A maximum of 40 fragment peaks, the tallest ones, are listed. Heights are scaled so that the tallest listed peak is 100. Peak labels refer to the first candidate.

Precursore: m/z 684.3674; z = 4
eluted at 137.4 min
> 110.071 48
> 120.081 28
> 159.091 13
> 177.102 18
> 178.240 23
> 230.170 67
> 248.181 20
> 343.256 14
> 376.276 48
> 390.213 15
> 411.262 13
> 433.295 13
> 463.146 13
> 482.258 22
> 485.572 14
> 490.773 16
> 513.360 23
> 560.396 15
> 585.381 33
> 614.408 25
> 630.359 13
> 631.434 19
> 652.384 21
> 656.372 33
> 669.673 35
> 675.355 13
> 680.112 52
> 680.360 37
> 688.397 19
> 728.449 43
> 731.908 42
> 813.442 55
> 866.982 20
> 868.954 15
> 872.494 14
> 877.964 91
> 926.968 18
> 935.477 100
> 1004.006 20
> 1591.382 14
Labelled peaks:
110.071 imm. H
230.170 whole tag
343.256 b1
376.276 y1
482.258 b7-17(2+)
490.773 b7(2+)
513.360 b3
614.408 b4
669.673 y14(3+)
680.112 precursor-17(4+)
680.360 precursor-17(4+) M+1
688.397 y9(2+)
728.449 b5
731.908 y10(2+)
813.442 y11(2+)
868.954 y12-18(2+)
877.964 y12(2+)
926.968 y13-17(2+)
935.477 y13(2+)
1004.006 y14(2+)
Ranking:
* [TMT6plex]-IGITNHDEYSLVRELMEEK[TMT6plex] (secure)
Modified residues: a TMT 6/10/11-plex tag on the N-terminus and a TMT 6/10/11-plex tag on K19
Monoisotopic mass: 2733.4413 Da
Explained intensity: 68%
Bonds covered: 10 of 18
Protein's organism: Felis catus
Observed mass: 2733.440 Da

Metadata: In terms of species, the sample is from Felis catus. Sample details: material: kidney medulla. Enzyme: trypsin. Note that the instrument was Orbitrap Fusion Lumos.